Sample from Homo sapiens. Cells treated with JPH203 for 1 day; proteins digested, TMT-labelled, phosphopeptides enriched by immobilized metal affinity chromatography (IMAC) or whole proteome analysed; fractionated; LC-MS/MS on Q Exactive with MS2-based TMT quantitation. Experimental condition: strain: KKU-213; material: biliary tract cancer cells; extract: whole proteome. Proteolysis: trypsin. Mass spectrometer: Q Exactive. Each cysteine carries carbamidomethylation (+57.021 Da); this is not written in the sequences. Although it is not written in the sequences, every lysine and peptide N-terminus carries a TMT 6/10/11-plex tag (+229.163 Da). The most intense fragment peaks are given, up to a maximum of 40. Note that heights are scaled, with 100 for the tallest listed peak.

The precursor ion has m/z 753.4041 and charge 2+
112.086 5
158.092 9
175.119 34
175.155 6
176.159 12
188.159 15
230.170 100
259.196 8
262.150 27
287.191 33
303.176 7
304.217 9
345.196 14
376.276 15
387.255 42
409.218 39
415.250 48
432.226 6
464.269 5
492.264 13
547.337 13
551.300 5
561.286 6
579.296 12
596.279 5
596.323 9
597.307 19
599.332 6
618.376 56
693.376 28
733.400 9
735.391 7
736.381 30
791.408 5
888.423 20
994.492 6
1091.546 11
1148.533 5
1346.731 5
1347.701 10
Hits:
1. GQPSSSN[Deamidated]AGNK [confident]
Modifications: deamidation on N7
Elemental formula: C56[13C]8H106N16[15N]2O23
Calculated mass: 1504.7887 Da
Matched intensity: 51%
Protein's organism: Homo sapiens
Precursor neutral mass: 1504.794 Da
Residues whose order the peaks leave open: G9-N10
Assignments: [(230.170, "whole tag"), (618.376, "y4"), (415.250, "b2"), (387.255, "a2"), (287.191, "b1"), (888.423, "b7"), (376.276, "y1"), (547.337, "y3"), (1091.546, "y9"), (733.400, "y5"), (259.196, "a1"), (599.332, "b4"), (994.492, "y8")]